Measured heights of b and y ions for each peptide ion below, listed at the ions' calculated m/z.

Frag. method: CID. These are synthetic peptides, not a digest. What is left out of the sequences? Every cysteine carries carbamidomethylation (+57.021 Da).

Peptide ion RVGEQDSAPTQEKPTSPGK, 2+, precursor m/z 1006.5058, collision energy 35
[
301.187/900 <y3>
313.198/200 <b3>
388.219/900 <y4>
442.241/1000 <b4>
489.267/200 <y5>
570.299/600 <b5>
585.281/200 <b11++>
586.320/6000 <y6>
649.802/200 <b12++>
685.326/9901 <b6>
714.414/2700 <y7>
762.376/400 <b14++>
772.358/1200 <b7>
843.396/6401 <b8>
856.416/1500 <b16++>
878.921/200 <y17++>
904.942/400 <b17++>
928.455/200 <y18++>
933.453/1400 <b18++>
940.448/500 <b9>
971.516/400 <y9>
1041.496/1100 <b10>
1169.555/3899 <b11>
1240.653/500 <y12>
1298.597/4699 <b12>
1327.685/5698 <y13>
1426.692/9999 <b13>
1442.712/400 <y14>
1570.771/300 <y15>
1624.792/200 <b15>
1711.825/500 <b16>
1756.835/200 <y17>
1855.903/100 <y18>
]

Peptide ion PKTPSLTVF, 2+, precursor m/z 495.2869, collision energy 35
[
166.086/2199 <y1>
226.155/1899 <b2>
256.147/200 <b5++>
265.155/1200 <y2>
312.689/600 <b6++>
327.203/1000 <b3>
363.213/1000 <b7++>
366.202/600 <y3>
412.747/9999 <b8++>
424.255/300 <b4>
446.761/200 <y8++>
479.286/300 <y4>
511.287/200 <b5>
566.318/100 <y5>
624.372/1600 <b6>
663.371/900 <y6>
725.419/1899 <b7>
764.419/2600 <y7>
824.488/3100 <b8>
892.514/800 <y8>
]

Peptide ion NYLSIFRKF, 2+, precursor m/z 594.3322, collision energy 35
[
278.114/2700 <b2>
294.181/600 <y2>
355.721/300 <y5++>
391.198/4699 <b3>
399.237/200 <y6++>
447.745/200 <b7++>
450.282/1100 <y3>
455.779/3501 <y7++>
478.230/700 <b4>
511.793/500 <b8++>
537.311/1999 <y8++>
597.351/100 <y4>
710.435/2400 <y5>
797.467/9999 <y6>
894.483/1300 <b7>
910.551/5898 <y7>
1022.578/400 <b8>
]

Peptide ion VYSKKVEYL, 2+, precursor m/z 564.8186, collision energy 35
[
263.139/2099 <b2>
295.165/2500 <y2>
350.171/300 <b3>
353.218/200 <b6++>
390.237/200 <y6++>
433.753/4799 <y7++>
478.266/200 <b4>
499.271/4699 <b8++>
515.284/8500 <y8++>
523.276/400 <y4>
606.361/400 <b5>
651.371/1600 <y5>
705.429/1200 <b6>
779.466/900 <y6>
834.472/3300 <b7>
866.498/9999 <y7>
997.535/500 <b8>
1029.562/600 <y8>
]

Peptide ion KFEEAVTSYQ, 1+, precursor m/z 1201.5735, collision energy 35
[
405.213/100 <b3>
498.219/200 <y4>
534.256/300 <b4>
597.288/200 <y5>
605.293/700 <b5>
668.325/300 <y6>
704.361/3200 <b6>
797.368/200 <y7>
805.409/2300 <b7>
892.441/3300 <b8>
926.410/300 <y8>
1055.504/9999 <b9>
1073.479/400 <y9>
]

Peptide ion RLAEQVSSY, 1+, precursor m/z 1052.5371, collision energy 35
[
341.230/800 <b3>
470.272/9999 <b4>
583.272/200 <y5>
598.331/2600 <b5>
697.399/2199 <b6>
783.352/200 <y7>
784.431/2700 <b7>
871.463/7001 <b8>
896.436/500 <y8>
]

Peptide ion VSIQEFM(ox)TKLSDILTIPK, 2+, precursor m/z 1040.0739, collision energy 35
[
357.250/1666 <y3>
458.297/2500 <y4>
557.293/1666 <b5>
571.381/2500 <y5>
640.831/3332 <b11++>
684.465/6664 <y6>
698.345/3332 <b12++>
704.361/1666 <b6>
754.887/1666 <b13++>
799.492/1666 <y7>
811.429/2500 <b14++>
826.452/1666 <y14++>
851.397/3332 <b7>
861.953/5000 <b15++>
886.524/4167 <y8>
890.482/2500 <y15++>
918.495/2500 <b16++>
947.024/3332 <y16++>
952.444/2500 <b8>
967.021/833 <b17++>
990.540/2500 <y17++>
999.608/9999 <y9>
1080.539/2500 <b9>
1127.703/2500 <y10>
1193.623/4167 <b10>
1228.751/3332 <y11>
1280.656/2500 <b11>
1375.786/2500 <y12>
1395.682/7499 <b12>
1508.766/2500 <b13>
1522.855/2500 <y13>
1621.851/2500 <b14>
1722.898/1666 <b15>
1779.956/1666 <y15>
1835.982/8334 <b16>
]

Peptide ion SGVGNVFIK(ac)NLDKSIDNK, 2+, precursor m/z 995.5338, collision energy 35
[
301.151/100 <b4>
376.183/1300 <y3>
415.194/300 <b5>
472.764/200 <b9++>
489.267/900 <y4>
514.262/2099 <b6>
523.777/800 <y9++>
529.785/500 <b10++>
576.299/3200 <y5>
586.327/300 <b11++>
608.830/100 <y10++>
643.841/1800 <b12++>
661.330/600 <b7>
665.372/300 <y11++>
704.394/3701 <y6>
707.888/300 <b13++>
738.906/3300 <y12++>
751.404/300 <b14++>
774.414/1100 <b8>
788.441/700 <y13++>
819.421/2500 <y7>
845.462/1100 <y14++>
865.460/1500 <b16++>
873.973/4099 <y15++>
922.481/2600 <b17++>
923.507/1700 <y16++>
932.505/2199 <y8>
944.520/1899 <b9>
952.018/1800 <y17++>
1046.548/4899 <y9>
1058.563/1000 <b10>
1171.647/1500 <b11>
1216.653/7099 <y10>
1286.674/3798 <b12>
1329.737/5097 <y11>
1414.769/3701 <b13>
1476.806/7997 <y12>
1501.801/1000 <b14>
1575.874/1000 <y13>
1614.885/3000 <b15>
1729.912/9999 <b16>
1746.938/400 <y15>
1843.955/500 <b17>
]

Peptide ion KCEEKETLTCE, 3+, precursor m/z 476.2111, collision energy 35
[
148.060/900 <y1>
308.091/1600 <y2>
402.681/300 <b6++>
409.139/1200 <y3>
418.175/300 <b3>
453.205/900 <b7++>
509.747/2700 <b8++>
522.223/300 <y4>
547.218/400 <b4>
560.271/4499 <b9++>
623.271/200 <y5>
640.286/9999 <b10++>
649.766/200 <y10++>
]